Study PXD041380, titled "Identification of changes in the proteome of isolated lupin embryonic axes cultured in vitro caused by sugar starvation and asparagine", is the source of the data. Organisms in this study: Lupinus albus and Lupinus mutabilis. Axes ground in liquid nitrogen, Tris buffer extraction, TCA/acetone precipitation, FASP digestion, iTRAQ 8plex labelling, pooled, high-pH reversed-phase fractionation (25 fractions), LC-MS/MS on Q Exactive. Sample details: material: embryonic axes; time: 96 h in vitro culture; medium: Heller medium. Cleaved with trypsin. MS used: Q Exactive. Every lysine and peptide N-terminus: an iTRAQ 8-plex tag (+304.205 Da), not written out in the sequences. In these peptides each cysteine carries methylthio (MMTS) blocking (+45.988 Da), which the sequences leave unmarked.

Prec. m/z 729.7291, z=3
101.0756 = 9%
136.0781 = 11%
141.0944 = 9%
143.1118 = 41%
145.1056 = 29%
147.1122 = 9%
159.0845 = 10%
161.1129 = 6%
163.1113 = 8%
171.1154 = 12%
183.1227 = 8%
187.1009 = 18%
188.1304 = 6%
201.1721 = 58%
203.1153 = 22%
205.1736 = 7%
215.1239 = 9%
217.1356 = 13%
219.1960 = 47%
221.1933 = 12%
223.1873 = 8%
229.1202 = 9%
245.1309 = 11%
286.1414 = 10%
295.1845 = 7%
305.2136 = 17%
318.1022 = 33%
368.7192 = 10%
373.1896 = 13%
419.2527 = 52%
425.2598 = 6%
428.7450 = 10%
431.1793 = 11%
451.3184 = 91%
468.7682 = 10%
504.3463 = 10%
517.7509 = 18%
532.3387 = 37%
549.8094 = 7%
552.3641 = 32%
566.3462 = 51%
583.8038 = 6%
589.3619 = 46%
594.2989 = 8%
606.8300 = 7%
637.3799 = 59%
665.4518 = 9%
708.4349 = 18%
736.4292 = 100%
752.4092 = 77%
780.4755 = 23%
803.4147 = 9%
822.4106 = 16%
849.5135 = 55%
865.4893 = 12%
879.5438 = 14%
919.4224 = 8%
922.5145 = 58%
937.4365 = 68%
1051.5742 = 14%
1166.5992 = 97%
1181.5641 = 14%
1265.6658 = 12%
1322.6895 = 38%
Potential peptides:
#1 NIGFISDDVGLDADK (confident)
Formula: C82[13C]14H155N23[15N]2O32
Calculated monoisotopic mass: 2186.1680 Da
Intensity explained: 56%
From protein: S-adenosylmethionine synthase (LLUT_LOCUS3428, A0AAV1VZF0)
Precursor neutral mass: 2186.165 Da
Matched peaks:
101.0756 = 9% [unassigned]
136.0781 = 11% [unassigned]
141.0944 = 9% [unassigned]
143.1118 = 41% [unassigned]
145.1056 = 29% [unassigned]
147.1122 = 9% [unassigned]
159.0845 = 10% [unassigned]
161.1129 = 6% [unassigned]
163.1113 = 8% [unassigned]
171.1154 = 12% [unassigned]
183.1227 = 8% [unassigned]
187.1009 = 18% [unassigned]
188.1304 = 6% [unassigned]
201.1721 = 58% [unassigned]
203.1153 = 22% [unassigned]
205.1736 = 7% [unassigned]
215.1239 = 9% [unassigned]
217.1356 = 13% [unassigned]
219.1960 = 47% [unassigned]
221.1933 = 12% [unassigned]
223.1873 = 8% [unassigned]
229.1202 = 9% [int LD]
245.1309 = 11% [unassigned]
286.1414 = 10% [int GLD]
295.1845 = 7% [unassigned]
305.2136 = 17% [intact tag]
318.1022 = 33% [unassigned]
368.7192 = 10% [unassigned]
373.1896 = 13% [unassigned]
419.2527 = 52% [b1+]
425.2598 = 6% [unassigned]
428.7450 = 10% [unassigned]
431.1793 = 11% [int ISDD]
451.3184 = 91% [y1+]
468.7682 = 10% [unassigned]
504.3463 = 10% [a2+]
517.7509 = 18% [unassigned]
532.3387 = 37% [b2+]
549.8094 = 7% [unassigned]
552.3641 = 32% [unassigned]
566.3462 = 51% [y2+]
583.8038 = 6% [unassigned]
589.3619 = 46% [b3+]
594.2989 = 8% [unassigned]
606.8300 = 7% [unassigned]
637.3799 = 59% [y3+]
665.4518 = 9% [unassigned]
708.4349 = 18% [a4+]
736.4292 = 100% [b4+]
752.4092 = 77% [y4+]
780.4755 = 23% [unassigned]
803.4147 = 9% [unassigned]
822.4106 = 16% [unassigned]
849.5135 = 55% [b5+]
865.4893 = 12% [y5+]
879.5438 = 14% [unassigned]
919.4224 = 8% [unassigned]
922.5145 = 58% [y6+]
937.4365 = 68% [unassigned]
1051.5742 = 14% [b7+]
1166.5992 = 97% [b8+]
1181.5641 = 14% [unassigned]
1265.6658 = 12% [b9+]
1322.6895 = 38% [b10+]